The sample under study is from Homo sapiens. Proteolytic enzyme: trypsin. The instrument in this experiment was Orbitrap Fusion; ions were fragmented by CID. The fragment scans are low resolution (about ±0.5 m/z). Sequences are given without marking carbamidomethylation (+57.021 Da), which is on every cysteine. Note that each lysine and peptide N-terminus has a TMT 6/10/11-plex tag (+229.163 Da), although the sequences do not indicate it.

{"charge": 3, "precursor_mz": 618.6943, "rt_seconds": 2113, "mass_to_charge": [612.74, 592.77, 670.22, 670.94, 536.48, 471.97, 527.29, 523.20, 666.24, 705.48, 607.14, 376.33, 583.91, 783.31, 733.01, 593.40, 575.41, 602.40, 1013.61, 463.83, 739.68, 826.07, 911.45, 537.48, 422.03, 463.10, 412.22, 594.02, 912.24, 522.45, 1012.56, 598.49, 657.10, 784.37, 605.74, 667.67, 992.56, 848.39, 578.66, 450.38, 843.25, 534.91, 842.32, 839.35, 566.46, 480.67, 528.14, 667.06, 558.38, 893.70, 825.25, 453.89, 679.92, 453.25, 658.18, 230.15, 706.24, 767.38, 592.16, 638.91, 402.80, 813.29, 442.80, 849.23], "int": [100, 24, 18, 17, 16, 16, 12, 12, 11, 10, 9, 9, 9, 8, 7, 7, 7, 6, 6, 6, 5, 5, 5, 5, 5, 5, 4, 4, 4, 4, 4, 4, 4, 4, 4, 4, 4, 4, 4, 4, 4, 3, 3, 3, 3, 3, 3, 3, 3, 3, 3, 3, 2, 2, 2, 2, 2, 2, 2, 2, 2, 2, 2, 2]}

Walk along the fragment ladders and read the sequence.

A neutral mass of 1853.061 Da follows from the precursor at m/z 618.6943 with charge 3+.

Stepping through the y ions from the C-terminus, beginning from water plus a proton (19.018):
y1 376.33: +357.31 = K(+229.16)
y2 523.20: +146.87 = F
y3 670.22: +147.02 = F
y4 783.31: +113.09 = L/I
y5 911.45: +128.14 = Q
y6 1012.56: +101.11 = T
The whole peptide (MH+) lies 841.51 above the last y ion, matching a gap of unknown composition

b series, N-terminal end first, starting from the mass of a proton (1.007):
b ion 558.38: +557.37 = a gap of unknown composition
b ion 705.48: +147.10 = F
b ion 842.32: +136.84 = H

Partial sequence: [557.37 Da]FHTQLFFK. L is written for L/I.

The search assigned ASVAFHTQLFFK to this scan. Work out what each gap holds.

Gap 557.37 -> [TMT6plex]-ASVA (557.338)
Peptide mass: 1853.061 Da (calculated).

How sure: very strong, 99%
Assigned peaks: [(376.33, "y1"), (471.97, "b7++"), (523.20, "y2"), (527.29, "b8-H2O++"), (536.48, "b8++"), (558.38, "b4"), (575.41, "y7++"), (583.91, "b9-H2O++"), (592.77, "b9++"), (612.74, "parent-H2O+++"), (666.24, "b10++"), (670.22, "y3"), (705.48, "b5"), (783.31, "y4"), (784.37, "y4 13C"), (842.32, "b6"), (911.45, "y5"), (1012.56, "y6")]